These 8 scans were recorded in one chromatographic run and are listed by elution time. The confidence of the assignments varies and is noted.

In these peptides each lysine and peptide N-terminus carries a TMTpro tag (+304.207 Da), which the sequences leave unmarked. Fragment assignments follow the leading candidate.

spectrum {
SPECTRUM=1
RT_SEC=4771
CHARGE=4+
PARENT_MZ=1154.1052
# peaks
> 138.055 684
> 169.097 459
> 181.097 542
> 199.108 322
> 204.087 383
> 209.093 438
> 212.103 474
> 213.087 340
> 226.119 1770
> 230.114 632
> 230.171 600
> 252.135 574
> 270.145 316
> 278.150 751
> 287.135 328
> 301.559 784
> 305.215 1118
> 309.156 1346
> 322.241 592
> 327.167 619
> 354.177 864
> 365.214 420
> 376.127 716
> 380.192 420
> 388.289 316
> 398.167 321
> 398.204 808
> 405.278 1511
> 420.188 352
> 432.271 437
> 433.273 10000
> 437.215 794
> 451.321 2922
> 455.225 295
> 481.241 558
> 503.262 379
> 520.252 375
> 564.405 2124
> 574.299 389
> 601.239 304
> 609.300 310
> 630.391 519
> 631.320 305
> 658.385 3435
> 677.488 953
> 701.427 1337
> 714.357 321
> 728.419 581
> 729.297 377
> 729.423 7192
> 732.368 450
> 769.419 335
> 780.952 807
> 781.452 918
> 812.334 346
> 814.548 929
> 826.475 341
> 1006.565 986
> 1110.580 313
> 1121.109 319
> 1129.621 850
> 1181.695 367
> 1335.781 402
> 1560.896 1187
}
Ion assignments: 451.321 -> y1, 564.405 -> y2, 677.488 -> y3, 814.548 -> y4, 1335.781 -> y8, 1560.896 -> y10, 780.952 -> y10^2, 1129.621 -> y17^2, 433.273 -> b1, 658.385 -> b3, 729.423 -> b4, 826.475 -> b5, 1181.695 -> y7-NH3, 1121.109 -> y17-NH3^2, 1006.565 -> b7-H3PO4, 405.278 -> a1, 630.391 -> a3, 701.427 -> a4, 169.097 -> internal AP, 181.097 -> internal TP-H2O, 199.108 -> internal TP, 212.103 -> internal QT-H2O, 226.119 -> internal PQ, 230.114 -> internal QT, 252.135 -> internal TPA-H2O, 270.145 -> internal TPA, 287.135 -> internal TQG, 309.156 -> internal QTP-H2O, 327.167 -> internal QTP, 354.177 -> internal PQQ, 376.127 -> internal PPT[Phospho], 398.204 -> internal QTPA, 455.225 -> internal PQQT, 601.239 -> internal PPT[Phospho]PQ, 729.297 -> internal PPT[Phospho]PQQ, 305.215 -> whole tag, 781.452 -> y10^2 iso1
Top candidate: QPQAPPT[Phospho]PQQTPATQTQGLPTQAQATPQHQQQHLLK via the M+1 peak, probability 55%; or QPQAPPTPQQT[Phospho]PATQTQGLPTQAQATPQHQQQHLLK via the M+1 peak, probability 20%
The doubt is over which residue is modified.

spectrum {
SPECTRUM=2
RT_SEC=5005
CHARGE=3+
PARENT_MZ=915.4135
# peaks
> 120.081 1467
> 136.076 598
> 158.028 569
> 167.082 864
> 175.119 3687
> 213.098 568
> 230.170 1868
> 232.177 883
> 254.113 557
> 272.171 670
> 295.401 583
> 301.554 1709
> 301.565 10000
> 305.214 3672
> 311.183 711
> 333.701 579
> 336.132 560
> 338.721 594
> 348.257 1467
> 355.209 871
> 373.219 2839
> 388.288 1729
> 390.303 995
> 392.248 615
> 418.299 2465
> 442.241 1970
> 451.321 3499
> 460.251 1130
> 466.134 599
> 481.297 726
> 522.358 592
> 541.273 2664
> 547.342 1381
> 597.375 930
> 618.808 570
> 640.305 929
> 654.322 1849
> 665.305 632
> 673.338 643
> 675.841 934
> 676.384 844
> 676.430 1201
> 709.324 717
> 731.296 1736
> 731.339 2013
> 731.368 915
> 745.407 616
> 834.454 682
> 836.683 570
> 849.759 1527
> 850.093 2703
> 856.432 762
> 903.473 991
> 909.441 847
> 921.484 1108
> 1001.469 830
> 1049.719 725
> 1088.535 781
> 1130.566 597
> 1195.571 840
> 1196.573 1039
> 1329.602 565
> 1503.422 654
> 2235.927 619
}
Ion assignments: 175.119 -> y1, 373.219 -> y3, 418.299 -> b1, 547.342 -> b2, 676.384 -> b3, 834.454 -> b5, 921.484 -> b6, 355.209 -> y3-H2O, 442.241 -> y4-H3PO4, 654.322 -> y6-H3PO4, 541.273 -> y10-H3PO4^2, 745.407 -> b4-H2O, 903.473 -> b6-H2O, 390.303 -> a1, 640.305 -> internal PSSRPD, 120.081 -> imm F, 305.214 -> whole tag
Top candidate: LEESASFESLS[Phospho]PSSRPDS[Phospho]PTR via the M+1 peak, probability 65%; or LEESASFES[Phospho]LSPSSRPDS[Phospho]PTR via the M+1 peak, probability 20%
The doubt is over which residue is modified.

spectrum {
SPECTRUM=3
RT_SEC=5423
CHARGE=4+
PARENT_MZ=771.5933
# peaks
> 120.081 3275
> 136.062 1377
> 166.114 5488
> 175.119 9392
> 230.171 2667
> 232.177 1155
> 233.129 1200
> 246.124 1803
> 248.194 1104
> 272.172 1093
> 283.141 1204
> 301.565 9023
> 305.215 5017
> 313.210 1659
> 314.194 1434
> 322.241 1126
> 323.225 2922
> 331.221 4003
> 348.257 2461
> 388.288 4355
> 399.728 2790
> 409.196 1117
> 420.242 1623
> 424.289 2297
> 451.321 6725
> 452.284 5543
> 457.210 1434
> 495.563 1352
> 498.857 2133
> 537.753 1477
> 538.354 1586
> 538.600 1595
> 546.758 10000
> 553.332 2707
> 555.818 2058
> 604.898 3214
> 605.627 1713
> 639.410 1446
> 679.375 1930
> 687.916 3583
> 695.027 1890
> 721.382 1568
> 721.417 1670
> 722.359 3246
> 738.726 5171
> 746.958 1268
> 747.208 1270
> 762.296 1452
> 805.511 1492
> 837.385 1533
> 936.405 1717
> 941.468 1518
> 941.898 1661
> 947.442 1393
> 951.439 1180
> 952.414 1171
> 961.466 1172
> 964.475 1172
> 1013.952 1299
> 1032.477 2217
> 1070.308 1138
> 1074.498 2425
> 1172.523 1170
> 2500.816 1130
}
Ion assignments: 175.119 -> y1, 331.221 -> y2, 166.114 -> y2^2, 546.758 -> y9^2, 538.600 -> y13^3, 452.284 -> b1, 553.332 -> b2, 313.210 -> y2-H2O, 314.194 -> y2-NH3, 1074.498 -> y9-H2O, 537.753 -> y9-H2O^2, 1013.952 -> y17-NH3^2, 679.375 -> b4-H3PO4, 941.468 -> b6-H3PO4, 424.289 -> a1, 409.196 -> internal HRD, 120.081 -> imm F, 305.215 -> whole tag
Top candidate: FTGS[Phospho]FDDDAEIHRDPYGEEADRR via the M+1 peak, probability 90%
Chemical formula: C122[13C]7H190N35[15N]2O49P | Explained intensity: 39%

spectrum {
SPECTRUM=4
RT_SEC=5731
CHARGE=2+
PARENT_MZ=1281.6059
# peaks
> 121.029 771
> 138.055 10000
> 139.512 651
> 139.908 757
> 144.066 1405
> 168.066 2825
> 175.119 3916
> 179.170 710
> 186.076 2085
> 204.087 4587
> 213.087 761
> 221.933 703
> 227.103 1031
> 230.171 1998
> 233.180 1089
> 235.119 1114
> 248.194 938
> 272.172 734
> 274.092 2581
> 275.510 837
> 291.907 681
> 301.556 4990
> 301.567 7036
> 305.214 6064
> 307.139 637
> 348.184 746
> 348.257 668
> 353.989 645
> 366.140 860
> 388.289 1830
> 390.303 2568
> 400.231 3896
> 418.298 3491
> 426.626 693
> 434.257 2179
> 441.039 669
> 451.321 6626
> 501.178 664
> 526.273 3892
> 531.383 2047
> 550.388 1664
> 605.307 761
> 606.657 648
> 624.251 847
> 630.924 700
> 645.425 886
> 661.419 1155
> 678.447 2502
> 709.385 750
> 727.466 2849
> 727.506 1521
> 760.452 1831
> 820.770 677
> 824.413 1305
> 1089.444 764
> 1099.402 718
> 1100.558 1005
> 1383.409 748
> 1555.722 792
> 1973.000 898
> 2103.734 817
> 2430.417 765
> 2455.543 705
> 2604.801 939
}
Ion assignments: 451.321 -> y1, 550.388 -> y2, 678.447 -> y3, 418.298 -> b1, 531.383 -> b2, 645.425 -> b3, 760.452 -> b4, 661.419 -> y3-NH3, 390.303 -> a1, 305.214 -> whole tag
Top candidate: IINDS[Phospho]DSESEET[Phospho]VQVK via the M+1 peak, probability 25%; or IINDS[Phospho]DS[Phospho]ESEETVQVK via the M+1 peak, probability 25%; or IINDS[Phospho]DSES[Phospho]EETVQVK via the M+1 peak, probability 20%; or IINDSDS[Phospho]ESEET[Phospho]VQVK via the M+1 peak, probability 5%
The doubt is over which residue is modified.

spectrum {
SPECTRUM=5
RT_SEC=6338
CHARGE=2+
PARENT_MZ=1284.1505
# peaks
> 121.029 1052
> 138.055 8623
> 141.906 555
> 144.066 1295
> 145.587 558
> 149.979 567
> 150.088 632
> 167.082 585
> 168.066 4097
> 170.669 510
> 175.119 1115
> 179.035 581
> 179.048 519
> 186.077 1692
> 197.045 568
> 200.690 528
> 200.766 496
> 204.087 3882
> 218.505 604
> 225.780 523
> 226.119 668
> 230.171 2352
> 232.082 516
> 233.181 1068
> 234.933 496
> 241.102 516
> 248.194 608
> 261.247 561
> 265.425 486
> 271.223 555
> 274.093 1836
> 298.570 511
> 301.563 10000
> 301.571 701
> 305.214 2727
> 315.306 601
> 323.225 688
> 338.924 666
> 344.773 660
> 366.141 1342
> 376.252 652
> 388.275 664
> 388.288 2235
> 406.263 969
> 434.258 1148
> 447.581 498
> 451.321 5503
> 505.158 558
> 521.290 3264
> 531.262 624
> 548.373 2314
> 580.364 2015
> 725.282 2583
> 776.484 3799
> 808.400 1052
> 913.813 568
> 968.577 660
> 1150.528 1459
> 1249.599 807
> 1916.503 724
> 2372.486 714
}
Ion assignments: 451.321 -> y1, 580.364 -> y2, 776.484 -> y4, 406.263 -> b1, 521.290 -> b2, 808.400 -> b5, 1150.528 -> b8, 1249.599 -> b9, 305.214 -> whole tag
Top candidate: TDTGENNNVFNLS[Phospho]PVEK via the M+1 peak, probability 90%
Chemical formula: C95[13C]14H175N24[15N]4O40P | Explained intensity: 24%

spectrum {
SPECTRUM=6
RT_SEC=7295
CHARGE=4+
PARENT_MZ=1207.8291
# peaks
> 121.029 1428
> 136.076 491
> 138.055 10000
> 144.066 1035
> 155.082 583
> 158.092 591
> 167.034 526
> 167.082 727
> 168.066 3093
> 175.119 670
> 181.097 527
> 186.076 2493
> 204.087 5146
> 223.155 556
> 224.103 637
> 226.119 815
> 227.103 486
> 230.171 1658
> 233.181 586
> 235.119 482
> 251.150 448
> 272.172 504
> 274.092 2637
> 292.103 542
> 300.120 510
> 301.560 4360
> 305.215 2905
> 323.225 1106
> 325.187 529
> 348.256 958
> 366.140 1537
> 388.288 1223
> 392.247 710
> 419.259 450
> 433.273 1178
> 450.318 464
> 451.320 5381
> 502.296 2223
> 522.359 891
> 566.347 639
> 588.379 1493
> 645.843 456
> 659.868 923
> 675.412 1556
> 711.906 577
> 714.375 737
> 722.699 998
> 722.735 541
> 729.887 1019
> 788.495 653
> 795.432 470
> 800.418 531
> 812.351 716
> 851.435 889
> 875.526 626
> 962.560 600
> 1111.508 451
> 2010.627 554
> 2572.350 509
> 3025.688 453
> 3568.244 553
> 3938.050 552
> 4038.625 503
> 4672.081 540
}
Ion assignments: 451.320 -> y1, 588.379 -> y2, 675.412 -> y3, 788.495 -> y4, 875.526 -> y5, 962.560 -> y6, 659.868 -> y9^2, 433.273 -> b1, 812.351 -> b4, 800.418 -> y12-H3PO4^2, 502.296 -> b2-H3PO4, 714.375 -> b4-H3PO4, 851.435 -> b5-H3PO4, 645.843 -> b10-H3PO4^2, 795.432 -> b13-H3PO4^2, 136.076 -> imm Y, 305.215 -> whole tag
Top candidate: QS[Phospho]PDHPTLGASVLHITENGPTEVDYSPS[Phospho]DIQDSSLSHK via the M+1 peak, probability 50%; or QS[Phospho]PDHPTLGASVLHITENGPTEVDYS[Phospho]PSDIQDSSLSHK via the M+1 peak, probability 20%; or QS[Phospho]PDHPTLGASVLHITENGPTEVDY[Phospho]SPSDIQDSSLSHK via the M+1 peak, probability 5%; or QS[Phospho]PDHPTLGASVLHIT[Phospho]ENGPTEVDYSPSDIQDSSLSHK via the M+1 peak, probability 5%
The doubt is over which residue is modified.

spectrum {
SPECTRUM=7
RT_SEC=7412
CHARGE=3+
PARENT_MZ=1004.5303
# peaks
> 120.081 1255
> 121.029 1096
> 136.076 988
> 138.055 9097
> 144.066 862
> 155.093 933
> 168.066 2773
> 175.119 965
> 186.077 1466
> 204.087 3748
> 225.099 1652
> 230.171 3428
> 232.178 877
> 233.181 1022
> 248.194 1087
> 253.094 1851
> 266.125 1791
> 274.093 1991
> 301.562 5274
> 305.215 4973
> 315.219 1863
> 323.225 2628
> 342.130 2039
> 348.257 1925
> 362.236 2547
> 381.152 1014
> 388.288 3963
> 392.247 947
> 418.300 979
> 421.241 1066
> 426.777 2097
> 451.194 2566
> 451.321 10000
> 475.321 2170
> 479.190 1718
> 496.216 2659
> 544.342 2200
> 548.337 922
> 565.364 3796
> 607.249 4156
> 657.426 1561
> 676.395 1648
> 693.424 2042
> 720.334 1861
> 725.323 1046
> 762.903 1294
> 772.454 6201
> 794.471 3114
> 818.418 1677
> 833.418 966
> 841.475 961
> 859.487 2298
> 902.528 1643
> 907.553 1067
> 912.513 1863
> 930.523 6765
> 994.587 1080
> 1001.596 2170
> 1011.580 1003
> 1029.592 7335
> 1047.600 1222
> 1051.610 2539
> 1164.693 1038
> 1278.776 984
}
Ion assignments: 451.321 -> y1, 565.364 -> y2, 693.424 -> y3, 794.471 -> y4, 907.553 -> y5, 994.587 -> y6, 1051.610 -> y7, 1164.693 -> y8, 362.236 -> b1, 475.321 -> b2, 548.337 -> y2-NH3, 676.395 -> y3-NH3, 544.342 -> b3-H3PO4, 657.426 -> b4-H3PO4, 772.454 -> b5-H3PO4, 859.487 -> b6-H3PO4, 930.523 -> b7-H3PO4, 1029.592 -> b8-H3PO4, 818.418 -> b13-H3PO4^2, 342.130 -> internal PED, 381.152 -> internal DHQ, 479.190 -> internal PEDH, 607.249 -> internal PEDHQ, 720.334 -> internal PEDHQL, 305.215 -> whole tag
Top candidate: GLS[Phospho]LDSAVPEDHQLLGSLTQNK via the M+1 peak, probability 98%
Chemical formula: C115[13C]14H215N30[15N]4O45P | Explained intensity: 50%

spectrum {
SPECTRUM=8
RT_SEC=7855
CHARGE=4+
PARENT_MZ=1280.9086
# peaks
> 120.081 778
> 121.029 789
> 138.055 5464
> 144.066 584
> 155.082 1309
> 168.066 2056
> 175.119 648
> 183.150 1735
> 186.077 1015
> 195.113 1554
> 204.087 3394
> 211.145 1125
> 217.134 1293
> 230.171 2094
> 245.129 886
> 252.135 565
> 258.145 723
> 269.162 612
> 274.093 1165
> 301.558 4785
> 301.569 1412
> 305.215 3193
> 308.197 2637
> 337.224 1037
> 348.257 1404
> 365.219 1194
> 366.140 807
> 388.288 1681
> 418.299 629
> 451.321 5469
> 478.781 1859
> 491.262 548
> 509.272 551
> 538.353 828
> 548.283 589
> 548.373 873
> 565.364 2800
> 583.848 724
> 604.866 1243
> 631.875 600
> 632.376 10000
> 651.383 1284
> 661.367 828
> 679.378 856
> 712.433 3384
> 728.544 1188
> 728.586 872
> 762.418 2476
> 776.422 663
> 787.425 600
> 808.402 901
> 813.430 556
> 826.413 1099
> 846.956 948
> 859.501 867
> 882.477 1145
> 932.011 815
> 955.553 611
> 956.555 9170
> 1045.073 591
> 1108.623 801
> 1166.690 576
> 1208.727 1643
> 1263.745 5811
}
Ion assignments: 451.321 -> y1, 565.364 -> y2, 712.433 -> y3, 859.501 -> y4, 956.555 -> y5, 478.781 -> y5^2, 1166.690 -> y7, 583.848 -> y7^2, 1263.745 -> y8, 632.376 -> y8^2, 1045.073 -> y17^2, 776.422 -> b4, 1208.727 -> b5, 604.866 -> b5^2, 846.956 -> b9^2, 882.477 -> b10^2, 932.011 -> b11^2, 155.082 -> internal PG, 183.150 -> internal IP-CO, 195.113 -> internal PP, 211.145 -> internal IP, 217.134 -> internal PF-CO, 245.129 -> internal PF, 252.135 -> internal PGP, 258.145 -> internal AVS, 308.197 -> internal PPL, 365.219 -> internal IPGP, 509.272 -> internal PGPLGS, 120.081 -> imm F, 305.215 -> whole tag
Top candidate: SQQQKPEEEAVSSSQS[Phospho]PTATEIPGPLGSGLM[Oxidation]PPLPFFNK via the M+1 peak, probability 45%; or SQQQKPEEEAVSSS[Phospho]QSPTATEIPGPLGSGLM[Oxidation]PPLPFFNK via the M+1 peak, probability 10%; or SQQQKPEEEAVSS[Phospho]SQSPTATEIPGPLGSGLM[Oxidation]PPLPFFNK via the M+1 peak, probability 10%; or SQQQKPEEEAVSSSQSPTAT[Phospho]EIPGPLGSGLM[Oxidation]PPLPFFNK via the M+1 peak, probability 5%
The doubt is over which residue is modified.

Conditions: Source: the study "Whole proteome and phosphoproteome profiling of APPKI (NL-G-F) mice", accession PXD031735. The sample analysed here came from Mus musculus. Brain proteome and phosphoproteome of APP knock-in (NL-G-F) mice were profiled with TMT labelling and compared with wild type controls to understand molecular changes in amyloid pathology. Recorded for this sample: material: brain. Proteins were subjected to digestion with trypsin. The fragmentation method was HCD, and the measurements were made on Q Exactive HF.